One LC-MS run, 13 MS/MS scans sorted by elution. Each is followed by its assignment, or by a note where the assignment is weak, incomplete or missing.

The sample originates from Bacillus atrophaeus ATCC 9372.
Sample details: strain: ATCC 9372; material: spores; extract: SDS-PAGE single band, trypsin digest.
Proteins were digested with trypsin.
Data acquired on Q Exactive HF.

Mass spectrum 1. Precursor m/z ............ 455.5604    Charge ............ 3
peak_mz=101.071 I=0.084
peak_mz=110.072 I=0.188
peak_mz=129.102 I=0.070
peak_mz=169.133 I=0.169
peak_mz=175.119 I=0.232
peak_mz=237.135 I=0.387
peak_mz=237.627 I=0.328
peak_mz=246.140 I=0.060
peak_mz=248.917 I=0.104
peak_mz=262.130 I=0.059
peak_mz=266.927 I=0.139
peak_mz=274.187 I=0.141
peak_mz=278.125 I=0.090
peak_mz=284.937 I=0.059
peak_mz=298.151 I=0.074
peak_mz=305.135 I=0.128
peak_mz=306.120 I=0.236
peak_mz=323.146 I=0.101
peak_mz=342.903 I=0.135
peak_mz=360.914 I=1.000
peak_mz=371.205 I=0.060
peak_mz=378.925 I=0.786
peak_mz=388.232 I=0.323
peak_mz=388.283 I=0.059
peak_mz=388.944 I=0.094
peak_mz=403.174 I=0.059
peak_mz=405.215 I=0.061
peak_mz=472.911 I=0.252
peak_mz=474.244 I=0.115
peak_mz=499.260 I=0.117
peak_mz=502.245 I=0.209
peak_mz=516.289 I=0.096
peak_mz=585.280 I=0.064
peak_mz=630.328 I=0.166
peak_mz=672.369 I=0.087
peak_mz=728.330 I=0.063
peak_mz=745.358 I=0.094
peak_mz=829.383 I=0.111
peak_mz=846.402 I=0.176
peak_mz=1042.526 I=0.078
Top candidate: QGHPVTDNQNVR
How sure: secure, 99%
Elemental formula: C55H89N21O20
Precursor error: +0.1 ppm
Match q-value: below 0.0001
Taxon: Bacillus atrophaeus
Observed mass: 1363.659 Da
Annotation: [(388.232, "y3"), (306.120, "b3-NH3"), (175.119, "y1"), (502.245, "b5-NH3"), (110.072, "Imm-H"), (846.402, "y7"), (630.328, "y5"), (274.187, "y2"), (305.135, "b3-H2O"), (499.260, "y4-NH3"), (829.383, "y7-NH3"), (323.146, "b3"), (516.289, "y4"), (745.358, "y6"), (101.071, "a1"), (1042.526, "y9"), (728.330, "y6-NH3"), (371.205, "y3-NH3"), (403.174, "b4-NH3")]

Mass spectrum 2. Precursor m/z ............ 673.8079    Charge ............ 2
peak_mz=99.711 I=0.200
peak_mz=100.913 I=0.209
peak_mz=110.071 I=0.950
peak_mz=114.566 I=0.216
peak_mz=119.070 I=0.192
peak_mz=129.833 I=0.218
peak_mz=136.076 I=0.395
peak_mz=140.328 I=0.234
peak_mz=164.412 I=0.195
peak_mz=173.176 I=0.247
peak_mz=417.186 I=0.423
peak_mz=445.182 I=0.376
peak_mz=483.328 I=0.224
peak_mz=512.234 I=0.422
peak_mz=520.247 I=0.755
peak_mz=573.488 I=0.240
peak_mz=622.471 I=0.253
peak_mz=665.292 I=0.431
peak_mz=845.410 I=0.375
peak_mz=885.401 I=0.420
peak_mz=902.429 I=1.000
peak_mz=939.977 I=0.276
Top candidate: SGYHGGQIEREN
How sure: probable, 90%
Elemental formula: C55H83N19O21
Precursor error: +0.1 ppm
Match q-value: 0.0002
Taxon: Bacillus atrophaeus
Observed mass: 1345.601 Da
Annotation: [(902.429, "y8"), (110.071, "Imm-H"), (520.247, "y9 2+"), (665.292, "precursor-NH3 2+"), (417.186, "a4"), (885.401, "y8-NH3"), (136.076, "Imm-Y"), (445.182, "b4"), (845.410, "y7")]

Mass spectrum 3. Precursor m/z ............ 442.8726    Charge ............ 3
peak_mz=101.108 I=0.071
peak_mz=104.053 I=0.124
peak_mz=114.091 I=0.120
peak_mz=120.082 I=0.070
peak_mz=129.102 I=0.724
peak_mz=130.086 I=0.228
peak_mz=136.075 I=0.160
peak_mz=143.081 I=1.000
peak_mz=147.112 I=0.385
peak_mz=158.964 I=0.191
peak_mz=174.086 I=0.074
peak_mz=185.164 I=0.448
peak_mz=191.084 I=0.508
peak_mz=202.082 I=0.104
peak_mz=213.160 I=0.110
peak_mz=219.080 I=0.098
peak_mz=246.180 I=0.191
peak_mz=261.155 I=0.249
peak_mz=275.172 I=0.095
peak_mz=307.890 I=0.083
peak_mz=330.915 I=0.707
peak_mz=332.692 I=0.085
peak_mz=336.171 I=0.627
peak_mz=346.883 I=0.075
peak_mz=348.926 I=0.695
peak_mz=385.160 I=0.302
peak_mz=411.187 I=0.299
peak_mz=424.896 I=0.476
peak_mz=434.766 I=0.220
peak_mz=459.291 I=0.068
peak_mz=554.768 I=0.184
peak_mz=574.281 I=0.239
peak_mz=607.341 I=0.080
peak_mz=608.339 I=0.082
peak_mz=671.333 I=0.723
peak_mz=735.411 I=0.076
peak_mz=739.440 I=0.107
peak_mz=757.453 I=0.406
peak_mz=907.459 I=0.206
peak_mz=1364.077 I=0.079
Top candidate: SMSNGDTMKEVK
How sure: probable, 90%
Elemental formula: C52H91N15O21S2
Precursor error: +0.3 ppm
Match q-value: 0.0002
Taxon: Bacillus atrophaeus
Observed mass: 1325.596 Da
Annotation: [(129.102, "y1-H2O"), (191.084, "a2"), (147.112, "y1"), (130.086, "y1-NH3"), (907.459, "y8"), (246.180, "y2"), (554.768, "y10 2+"), (104.053, "Imm-M"), (219.080, "b2"), (735.411, "y6"), (101.108, "Imm-K")]

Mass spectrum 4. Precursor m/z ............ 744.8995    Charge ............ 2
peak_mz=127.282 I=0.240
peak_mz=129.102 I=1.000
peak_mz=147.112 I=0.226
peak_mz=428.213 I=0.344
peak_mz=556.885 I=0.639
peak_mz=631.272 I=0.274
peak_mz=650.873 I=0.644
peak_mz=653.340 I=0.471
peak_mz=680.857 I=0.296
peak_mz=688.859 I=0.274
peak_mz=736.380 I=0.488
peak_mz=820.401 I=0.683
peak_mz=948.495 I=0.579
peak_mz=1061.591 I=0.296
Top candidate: LADQLKADEETKK
How sure: probable, 90%
Elemental formula: C63H109N17O24
Precursor error: +0.9 ppm
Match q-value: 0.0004
Taxon: Bacillus atrophaeus
Observed mass: 1487.784 Da
Annotation: [(129.102, "y1-H2O"), (820.401, "y7"), (948.495, "y8"), (736.380, "precursor-NH3 2+"), (428.213, "b4"), (147.112, "y1")]

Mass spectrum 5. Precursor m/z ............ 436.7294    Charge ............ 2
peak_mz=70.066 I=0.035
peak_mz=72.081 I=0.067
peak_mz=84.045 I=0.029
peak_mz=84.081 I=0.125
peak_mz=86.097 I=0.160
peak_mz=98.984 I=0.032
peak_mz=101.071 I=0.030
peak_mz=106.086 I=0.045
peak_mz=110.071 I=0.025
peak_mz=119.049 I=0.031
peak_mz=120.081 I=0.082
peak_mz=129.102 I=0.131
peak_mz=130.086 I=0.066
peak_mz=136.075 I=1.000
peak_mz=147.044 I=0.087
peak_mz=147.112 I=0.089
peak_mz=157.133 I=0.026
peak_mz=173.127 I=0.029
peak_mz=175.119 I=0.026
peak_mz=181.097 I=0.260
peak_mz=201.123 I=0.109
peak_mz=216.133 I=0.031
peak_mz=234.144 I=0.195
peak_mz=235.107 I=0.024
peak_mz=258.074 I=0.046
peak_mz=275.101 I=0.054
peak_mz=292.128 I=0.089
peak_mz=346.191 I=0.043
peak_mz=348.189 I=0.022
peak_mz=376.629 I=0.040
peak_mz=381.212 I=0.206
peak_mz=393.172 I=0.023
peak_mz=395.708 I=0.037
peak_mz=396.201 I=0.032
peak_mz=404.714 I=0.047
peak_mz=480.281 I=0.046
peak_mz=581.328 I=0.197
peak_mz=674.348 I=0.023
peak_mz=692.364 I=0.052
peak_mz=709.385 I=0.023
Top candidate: YQTVFSK
How sure: secure, 99%
Elemental formula: C41H61N9O12
Precursor error: +0.3 ppm
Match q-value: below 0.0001
Taxon: Bacillus atrophaeus
Observed mass: 871.444 Da
Annotation: [(136.075, "Imm-Y"), (381.212, "y3"), (581.328, "y5"), (234.144, "y2"), (129.102, "y1-H2O"), (84.081, "Imm-K-NH3"), (201.123, "internal TV"), (147.112, "y1"), (292.128, "b2"), (120.081, "Imm-F"), (72.081, "Imm-V"), (130.086, "y1-NH3"), (275.101, "b2-NH3"), (692.364, "y6-NH3"), (480.281, "y4"), (346.191, "y6-H2O 2+"), (216.133, "y2-H2O"), (101.071, "Imm-Q"), (173.127, "internal TV-CO"), (84.045, "Imm-Q-NH3"), (235.107, "internal FS"), (709.385, "y6"), (393.172, "b3"), (348.189, "internal TVF")]

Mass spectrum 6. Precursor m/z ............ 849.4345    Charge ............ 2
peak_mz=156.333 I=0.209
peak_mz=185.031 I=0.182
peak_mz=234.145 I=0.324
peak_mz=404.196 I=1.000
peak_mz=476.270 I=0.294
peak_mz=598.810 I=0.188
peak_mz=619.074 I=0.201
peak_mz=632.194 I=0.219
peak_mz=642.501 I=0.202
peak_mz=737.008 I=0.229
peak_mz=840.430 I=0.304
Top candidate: TATNTTDKEFLLESK
How sure: uncertain, 60%
Observed mass: 1696.854 Da
Annotation: [(234.145, "y2"), (840.430, "precursor-H2O 2+"), (476.270, "y4")]

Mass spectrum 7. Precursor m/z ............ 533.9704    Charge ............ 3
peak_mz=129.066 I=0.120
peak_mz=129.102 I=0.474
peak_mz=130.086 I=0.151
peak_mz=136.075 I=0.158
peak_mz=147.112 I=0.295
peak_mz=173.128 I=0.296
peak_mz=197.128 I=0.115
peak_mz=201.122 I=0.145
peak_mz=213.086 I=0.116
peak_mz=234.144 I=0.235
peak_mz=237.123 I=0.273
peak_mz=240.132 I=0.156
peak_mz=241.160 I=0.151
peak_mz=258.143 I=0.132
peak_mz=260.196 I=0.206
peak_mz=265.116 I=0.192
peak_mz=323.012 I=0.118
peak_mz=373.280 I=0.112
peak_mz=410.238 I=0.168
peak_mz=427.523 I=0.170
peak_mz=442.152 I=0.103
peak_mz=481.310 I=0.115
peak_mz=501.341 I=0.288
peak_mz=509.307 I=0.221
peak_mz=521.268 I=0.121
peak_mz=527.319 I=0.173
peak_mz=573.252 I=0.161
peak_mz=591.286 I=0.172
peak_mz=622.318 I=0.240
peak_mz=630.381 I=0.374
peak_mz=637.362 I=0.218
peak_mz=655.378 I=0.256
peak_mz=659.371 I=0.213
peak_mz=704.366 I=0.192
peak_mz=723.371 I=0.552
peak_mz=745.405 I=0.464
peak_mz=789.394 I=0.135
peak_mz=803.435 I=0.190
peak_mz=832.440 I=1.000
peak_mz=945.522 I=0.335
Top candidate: EKGLVQISDEGALLK
How sure: secure, 99%
Elemental formula: C70H122N18O24
Precursor error: +0.9 ppm
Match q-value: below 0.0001
Taxon: Bacillus atrophaeus
Observed mass: 1598.889 Da
Annotation: [(832.440, "y8"), (129.102, "y1-H2O"), (745.405, "y7"), (630.381, "y6"), (945.522, "y9"), (173.128, "internal IS-CO"), (147.112, "y1"), (501.341, "y5"), (655.378, "b6"), (509.307, "b5-H2O"), (637.362, "b6-H2O"), (260.196, "y2"), (527.319, "b5"), (410.238, "b4-H2O"), (240.132, "b2-H2O"), (130.086, "y1-NH3"), (201.122, "internal IS"), (258.143, "b2"), (129.066, "internal GA"), (373.280, "y3")]

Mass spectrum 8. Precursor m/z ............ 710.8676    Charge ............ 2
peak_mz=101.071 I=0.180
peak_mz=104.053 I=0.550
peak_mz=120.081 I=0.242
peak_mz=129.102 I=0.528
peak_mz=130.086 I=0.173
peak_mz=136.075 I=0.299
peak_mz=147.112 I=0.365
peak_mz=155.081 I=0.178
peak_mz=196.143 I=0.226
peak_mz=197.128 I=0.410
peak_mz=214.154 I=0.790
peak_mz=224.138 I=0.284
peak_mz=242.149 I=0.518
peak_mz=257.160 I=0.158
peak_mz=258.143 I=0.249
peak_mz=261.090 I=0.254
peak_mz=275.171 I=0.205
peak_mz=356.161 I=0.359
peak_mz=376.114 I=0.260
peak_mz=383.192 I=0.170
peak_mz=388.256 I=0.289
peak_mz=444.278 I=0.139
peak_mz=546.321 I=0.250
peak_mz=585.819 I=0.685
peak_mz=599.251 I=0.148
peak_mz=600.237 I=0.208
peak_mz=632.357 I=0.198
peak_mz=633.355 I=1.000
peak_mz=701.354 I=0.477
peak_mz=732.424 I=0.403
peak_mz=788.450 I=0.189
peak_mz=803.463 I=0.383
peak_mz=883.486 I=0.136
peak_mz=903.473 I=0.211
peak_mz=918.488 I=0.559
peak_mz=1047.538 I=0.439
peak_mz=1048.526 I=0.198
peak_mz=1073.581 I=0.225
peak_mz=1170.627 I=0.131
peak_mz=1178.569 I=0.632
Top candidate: YSPGLDGVIAAETK
How sure: probable, 90%
Elemental formula: C63H101N15O22
Precursor error: -2.8 ppm
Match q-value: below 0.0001
Taxon: Bacillus atrophaeus
Observed mass: 1419.721 Da
Annotation: [(585.819, "y12 2+"), (129.102, "y1-H2O"), (147.112, "y1"), (136.075, "Imm-Y"), (1073.581, "y11"), (903.473, "y9"), (632.357, "y6"), (788.450, "y8"), (130.086, "y1-NH3"), (1170.627, "y12")]
Another precursor seems to contribute: QLMEDAVSSALQK [z=2] - b2 242.149, y2 275.171, y3 388.256, y5 546.321, y6 633.355, y7 732.424, y8 803.463, y9 918.488, y11 1178.569

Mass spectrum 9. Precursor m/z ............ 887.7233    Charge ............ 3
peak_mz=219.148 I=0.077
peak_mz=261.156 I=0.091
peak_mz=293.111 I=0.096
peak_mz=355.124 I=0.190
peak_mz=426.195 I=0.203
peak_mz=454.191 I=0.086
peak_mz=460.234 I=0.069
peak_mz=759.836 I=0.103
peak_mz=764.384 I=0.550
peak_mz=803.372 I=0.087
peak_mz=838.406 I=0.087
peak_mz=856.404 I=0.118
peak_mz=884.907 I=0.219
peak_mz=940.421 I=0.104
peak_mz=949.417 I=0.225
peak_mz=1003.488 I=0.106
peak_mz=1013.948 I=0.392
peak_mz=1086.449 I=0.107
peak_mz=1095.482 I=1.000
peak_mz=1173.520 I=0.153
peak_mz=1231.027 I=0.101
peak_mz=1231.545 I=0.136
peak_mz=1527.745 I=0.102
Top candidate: EADGVYEEYSSELADSADREAQAR
How sure: probable, 90%
Elemental formula: C109H165N31O47
Precursor error: +0.2 ppm
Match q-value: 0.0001
Taxon: Bacillus atrophaeus
Observed mass: 2660.148 Da
Annotation: [(1095.482, "y19 2+"), (1013.948, "y18 2+"), (949.417, "y17 2+"), (884.907, "y16 2+"), (355.124, "b4-H2O"), (1173.520, "y21 2+"), (1003.488, "y9"), (940.421, "y17-H2O 2+"), (1231.027, "y22 2+"), (293.111, "internal YE"), (803.372, "y15 2+"), (454.191, "b5-H2O")]

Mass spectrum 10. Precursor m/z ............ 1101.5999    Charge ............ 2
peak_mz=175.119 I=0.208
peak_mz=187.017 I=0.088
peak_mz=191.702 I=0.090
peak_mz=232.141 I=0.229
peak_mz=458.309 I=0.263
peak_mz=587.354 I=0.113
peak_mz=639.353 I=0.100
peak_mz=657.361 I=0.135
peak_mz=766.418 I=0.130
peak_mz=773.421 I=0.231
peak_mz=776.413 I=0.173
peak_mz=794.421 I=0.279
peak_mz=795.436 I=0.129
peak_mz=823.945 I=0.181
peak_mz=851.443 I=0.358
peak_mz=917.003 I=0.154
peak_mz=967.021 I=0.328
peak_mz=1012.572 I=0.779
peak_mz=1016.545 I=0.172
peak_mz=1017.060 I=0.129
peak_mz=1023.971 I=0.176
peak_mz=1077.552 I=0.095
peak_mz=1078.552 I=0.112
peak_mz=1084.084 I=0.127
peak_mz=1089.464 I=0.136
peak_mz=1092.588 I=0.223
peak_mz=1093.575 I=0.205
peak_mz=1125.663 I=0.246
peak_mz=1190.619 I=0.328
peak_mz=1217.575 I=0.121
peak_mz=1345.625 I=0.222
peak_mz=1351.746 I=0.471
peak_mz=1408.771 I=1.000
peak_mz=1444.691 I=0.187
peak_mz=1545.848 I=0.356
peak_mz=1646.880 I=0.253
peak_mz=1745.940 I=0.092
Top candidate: VAVTGQTHGPELPQSIELIGR
How sure: secure, 99%
Elemental formula: C96H160N28O31
Precursor error: +2.2 ppm
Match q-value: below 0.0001
Taxon: Bacillus atrophaeus
Observed mass: 2201.185 Da
Annotation: [(1408.771, "y13"), (1012.572, "y9"), (1351.746, "y12"), (851.443, "b9"), (1545.848, "y14"), (1190.619, "b12"), (967.021, "y18 2+"), (794.421, "b8"), (458.309, "y4"), (1646.880, "y15"), (1125.663, "y10"), (773.421, "y14 2+"), (232.141, "y2"), (1092.588, "precursor-H2O 2+"), (175.119, "y1"), (823.945, "y15 2+"), (776.413, "b8-H2O"), (1016.545, "y19 2+"), (657.361, "b7"), (766.418, "a8"), (587.354, "y5"), (1078.552, "b11 M+1"), (639.353, "b7-H2O"), (1077.552, "b11")]

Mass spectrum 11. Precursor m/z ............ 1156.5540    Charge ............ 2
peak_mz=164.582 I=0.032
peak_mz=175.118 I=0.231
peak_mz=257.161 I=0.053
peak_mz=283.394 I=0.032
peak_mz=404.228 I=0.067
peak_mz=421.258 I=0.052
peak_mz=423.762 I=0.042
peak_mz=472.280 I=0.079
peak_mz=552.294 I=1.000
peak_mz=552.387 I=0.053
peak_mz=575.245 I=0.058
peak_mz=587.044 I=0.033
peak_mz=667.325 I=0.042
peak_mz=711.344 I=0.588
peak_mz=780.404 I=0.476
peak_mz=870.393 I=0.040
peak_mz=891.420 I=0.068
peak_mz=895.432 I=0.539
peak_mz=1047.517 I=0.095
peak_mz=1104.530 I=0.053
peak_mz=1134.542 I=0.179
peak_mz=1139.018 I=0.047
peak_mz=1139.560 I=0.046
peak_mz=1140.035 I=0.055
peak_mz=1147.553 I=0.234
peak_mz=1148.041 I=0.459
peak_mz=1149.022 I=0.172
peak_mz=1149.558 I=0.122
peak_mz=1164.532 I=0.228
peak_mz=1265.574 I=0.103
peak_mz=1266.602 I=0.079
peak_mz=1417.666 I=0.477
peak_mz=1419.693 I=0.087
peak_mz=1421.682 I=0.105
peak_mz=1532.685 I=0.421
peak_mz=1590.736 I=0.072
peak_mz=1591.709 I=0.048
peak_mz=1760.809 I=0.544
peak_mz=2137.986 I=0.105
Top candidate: GVASNYLADRTPGDDIDMFVR
How sure: probable, 90%
Elemental formula: C99H154N28O34S
Precursor error: +1.4 ppm
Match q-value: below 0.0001
Taxon: Bacillus atrophaeus
Observed mass: 2311.093 Da
Annotation: [(552.294, "y4"), (711.344, "y12 2+"), (1760.809, "b17"), (895.432, "y7"), (1417.666, "b14"), (780.404, "y6"), (1148.041, "precursor-NH3 2+"), (1532.685, "b15"), (1147.553, "precursor-H2O 2+"), (175.118, "y1"), (1164.532, "y10"), (2137.986, "b20"), (1421.682, "y12"), (1265.574, "y11"), (1047.517, "b10"), (891.420, "b9"), (404.228, "y3-NH3"), (575.245, "b6-NH3"), (257.161, "y2-NH3"), (421.258, "y3"), (667.325, "y5")]

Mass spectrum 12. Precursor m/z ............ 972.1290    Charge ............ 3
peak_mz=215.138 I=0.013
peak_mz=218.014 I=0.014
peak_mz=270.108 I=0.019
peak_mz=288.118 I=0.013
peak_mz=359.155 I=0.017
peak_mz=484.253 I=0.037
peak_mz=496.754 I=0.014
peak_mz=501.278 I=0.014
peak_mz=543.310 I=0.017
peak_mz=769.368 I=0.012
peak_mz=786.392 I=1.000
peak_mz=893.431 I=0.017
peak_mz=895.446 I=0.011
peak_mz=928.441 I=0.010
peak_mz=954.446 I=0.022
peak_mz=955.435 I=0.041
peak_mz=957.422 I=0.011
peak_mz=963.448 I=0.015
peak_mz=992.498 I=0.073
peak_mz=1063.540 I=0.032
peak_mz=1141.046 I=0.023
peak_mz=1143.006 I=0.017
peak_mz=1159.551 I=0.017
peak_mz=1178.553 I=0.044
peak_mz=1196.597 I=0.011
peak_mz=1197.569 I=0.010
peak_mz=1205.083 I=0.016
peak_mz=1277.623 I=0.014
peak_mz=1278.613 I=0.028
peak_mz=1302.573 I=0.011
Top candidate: ASEAFQDDEFDRILVDAPC[Carbamidomethyl]SGFGVIR
How sure: probable, 90%
Elemental formula: C127H192N34O43S
Precursor error: +1.7 ppm
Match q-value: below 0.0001
Taxon: Bacillus atrophaeus
Observed mass: 2913.365 Da
Annotation: [(992.498, "y9"), (1178.553, "y11"), (1063.540, "y10"), (1278.613, "y22 2+"), (1141.046, "y20 2+"), (270.108, "b3-H2O"), (359.155, "b4"), (1205.083, "y21 2+"), (1277.623, "y12"), (496.754, "y9 2+"), (288.118, "b3"), (895.446, "y8")]

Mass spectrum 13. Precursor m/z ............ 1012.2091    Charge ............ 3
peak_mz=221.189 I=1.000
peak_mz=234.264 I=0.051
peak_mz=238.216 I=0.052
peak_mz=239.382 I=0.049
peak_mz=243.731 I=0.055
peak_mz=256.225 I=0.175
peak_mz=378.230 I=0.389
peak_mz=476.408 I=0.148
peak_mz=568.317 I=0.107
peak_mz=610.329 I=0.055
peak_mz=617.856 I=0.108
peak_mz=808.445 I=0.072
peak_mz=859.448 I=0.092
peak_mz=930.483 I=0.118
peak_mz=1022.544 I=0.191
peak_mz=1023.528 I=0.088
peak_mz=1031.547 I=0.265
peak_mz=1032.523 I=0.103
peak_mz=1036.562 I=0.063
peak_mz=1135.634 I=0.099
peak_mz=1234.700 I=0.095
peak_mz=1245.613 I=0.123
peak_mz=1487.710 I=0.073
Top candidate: VPTPNVSLVDLVAELNQDVTAEDVNAALK
How sure: probable, 90%
Elemental formula: C132H220N34O47
Precursor error: +6.1 ppm
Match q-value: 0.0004
Taxon: Bacillus atrophaeus
Observed mass: 3033.605 Da
Annotation: [(1031.547, "y10"), (1022.544, "b10"), (1245.613, "y12"), (930.483, "y9"), (1135.634, "b11"), (1234.700, "b12"), (859.448, "y8"), (1487.710, "y14"), (808.445, "b8")]